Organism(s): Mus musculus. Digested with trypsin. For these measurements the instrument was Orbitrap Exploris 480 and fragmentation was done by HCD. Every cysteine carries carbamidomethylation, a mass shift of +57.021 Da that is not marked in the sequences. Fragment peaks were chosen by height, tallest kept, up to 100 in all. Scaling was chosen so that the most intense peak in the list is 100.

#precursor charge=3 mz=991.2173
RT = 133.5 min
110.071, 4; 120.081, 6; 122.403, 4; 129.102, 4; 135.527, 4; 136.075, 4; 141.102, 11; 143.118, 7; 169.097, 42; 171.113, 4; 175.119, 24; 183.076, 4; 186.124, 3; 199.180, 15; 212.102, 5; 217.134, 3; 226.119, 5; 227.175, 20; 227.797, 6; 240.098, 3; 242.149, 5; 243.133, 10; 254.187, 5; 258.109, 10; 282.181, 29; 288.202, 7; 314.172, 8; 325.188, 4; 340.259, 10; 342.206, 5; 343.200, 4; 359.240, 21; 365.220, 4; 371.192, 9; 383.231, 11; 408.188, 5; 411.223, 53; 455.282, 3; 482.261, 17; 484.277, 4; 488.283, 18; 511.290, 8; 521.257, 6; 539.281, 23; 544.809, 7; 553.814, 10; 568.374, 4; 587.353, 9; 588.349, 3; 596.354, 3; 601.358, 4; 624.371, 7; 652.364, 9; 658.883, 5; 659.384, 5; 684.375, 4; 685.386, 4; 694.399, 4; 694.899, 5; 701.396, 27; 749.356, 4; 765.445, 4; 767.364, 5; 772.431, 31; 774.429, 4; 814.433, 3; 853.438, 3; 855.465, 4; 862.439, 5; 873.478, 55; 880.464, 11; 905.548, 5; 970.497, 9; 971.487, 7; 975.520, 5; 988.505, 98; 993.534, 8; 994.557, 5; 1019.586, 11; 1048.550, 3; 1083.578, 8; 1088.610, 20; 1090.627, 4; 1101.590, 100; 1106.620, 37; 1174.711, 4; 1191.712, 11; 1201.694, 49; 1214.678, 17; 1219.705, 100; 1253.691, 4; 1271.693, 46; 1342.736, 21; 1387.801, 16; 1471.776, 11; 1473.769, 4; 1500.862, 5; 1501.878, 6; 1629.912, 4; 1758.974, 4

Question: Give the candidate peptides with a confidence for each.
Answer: LLLLDLSHNSIPALEAGILDTANVEALR (prob. 99%)

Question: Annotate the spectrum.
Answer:
110.071 imm. H
141.102 internal-PA-CO
143.118 internal-GI-CO
169.097 internal-PA
171.113 internal-GI
175.119 y1
199.180 a2
227.175 b2
240.098 internal-EAG-H2O
242.149 internal-AGI
243.133 internal-LE
258.109 internal-EAG
282.181 internal-IPA
288.202 y2
314.172 internal-ALE
340.259 b3
359.240 y3
371.192 internal-LEAG
411.223 internal-PALE
482.261 internal-PALEA
488.283 y4
539.281 internal-PALEAG
544.809 b10-H2O^2
553.814 b10^2
568.374 b5
587.353 y5
601.358 b11-H2O^2
658.883 b12^2
659.384 b12^2 M+1
684.375 y6-NH3
694.399 b13^2
694.899 b13^2 M+1
701.396 y6
772.431 y7
855.465 y8-H2O
873.478 y8
905.548 b8
970.497 y9-H2O
971.487 y9-NH3
988.505 y9
1019.586 b9
1083.578 y10-H2O
1088.610 b10-H2O
1101.590 y10
1106.620 b10
1191.712 a11
1201.694 b11-H2O
1214.678 y11
1219.705 b11
1253.691 y12-H2O
1271.693 y12
1342.736 y13
1387.801 b13
1471.776 y14
1629.912 b15

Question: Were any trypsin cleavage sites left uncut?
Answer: None present.

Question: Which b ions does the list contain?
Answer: b2, b3, b5, b8, b9, b10, b11, b12, b13 and b15.

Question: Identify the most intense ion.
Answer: Ion y10 is the peak at m/z 1101.590: the last 10 residues (LDTANVEALR), charge 1+.

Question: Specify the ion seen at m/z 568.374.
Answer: The ion b5 accounts for m/z 568.374: the first 5 residues (LLLLD), charge 1+.